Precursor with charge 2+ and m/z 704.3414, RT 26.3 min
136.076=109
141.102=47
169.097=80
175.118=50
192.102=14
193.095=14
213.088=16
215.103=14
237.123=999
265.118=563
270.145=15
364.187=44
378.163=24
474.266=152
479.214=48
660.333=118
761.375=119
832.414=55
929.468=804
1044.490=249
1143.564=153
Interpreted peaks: [(175.118, "y1 +R"), (474.266, "y4 +PTT"), (660.333, "y6 +GE"), (761.375, "y7 +T"), (832.414, "y8 +A"), (929.468, "y9 +P"), (1044.490, "y10 +D"), (1143.564, "y11 +V"), (265.118, "b2 +TY"), (364.187, "b3 +V"), (479.214, "b4 +D"), (237.123, "a2"), (141.102, "internal PA-28"), (169.097, "internal PA"), (213.088, "internal DP"), (215.103, "internal VD"), (270.145, "internal PAT"), (378.163, "internal YVD"), (136.076, "imm(Y)")]
Peptide candidates: {"TYVDPATGEPTTR": "secure, 99%"}
PTMs: none
Calculated mass: 1406.6678 Da
Matched intensity: 99%
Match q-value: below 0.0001
Neutral mass: 1406.668 Da
Order not fixed by the main ion series: T1-Y2, G8-E9, P10-T12

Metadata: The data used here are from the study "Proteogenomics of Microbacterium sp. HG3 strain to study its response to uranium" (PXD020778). Sample from Microbacterium sp. Conditions of this sample: strain: HG3. Proteolytic enzyme: trypsin. Instrument for these spectra: Q Exactive HF.